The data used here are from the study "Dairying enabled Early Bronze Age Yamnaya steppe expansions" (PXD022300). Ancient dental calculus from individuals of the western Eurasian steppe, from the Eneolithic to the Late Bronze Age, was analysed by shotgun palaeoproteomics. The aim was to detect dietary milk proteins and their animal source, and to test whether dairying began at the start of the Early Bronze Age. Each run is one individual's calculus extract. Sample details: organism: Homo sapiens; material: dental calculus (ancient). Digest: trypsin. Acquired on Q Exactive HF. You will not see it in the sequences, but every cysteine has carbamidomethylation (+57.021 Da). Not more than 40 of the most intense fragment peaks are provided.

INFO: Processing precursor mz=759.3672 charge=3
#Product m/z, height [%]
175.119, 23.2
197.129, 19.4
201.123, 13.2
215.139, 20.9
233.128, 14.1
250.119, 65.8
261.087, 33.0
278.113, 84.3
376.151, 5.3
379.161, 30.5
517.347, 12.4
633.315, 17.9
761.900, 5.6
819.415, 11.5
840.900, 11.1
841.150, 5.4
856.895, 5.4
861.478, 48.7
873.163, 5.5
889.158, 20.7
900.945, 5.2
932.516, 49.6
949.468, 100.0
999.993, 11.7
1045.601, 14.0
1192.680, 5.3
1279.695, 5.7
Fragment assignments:
175.119	y1
517.347	y4
861.478	y8
932.516	y9
1045.601	y10
1192.680	y11
1279.695	y12
761.900	y15^2+
819.415	y16^2+
900.945	y17^2+
949.468	y18^2+
633.315	y18^3+
999.993	y19^2+
278.113	b2
379.161	b3
261.087	b2-NH3
250.119	a2
197.129	int(TL-H2O)
215.139	int(TL)
376.151	int(PYD)
Suggested sequence: NYTPYDGDASFLAGATDKTLR, probability 0.99
Mods: none
Cleavages seen: 12 of 20
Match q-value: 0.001
Order taken from the database: N1-Y2, G7-A9, G14-D17, K18-L20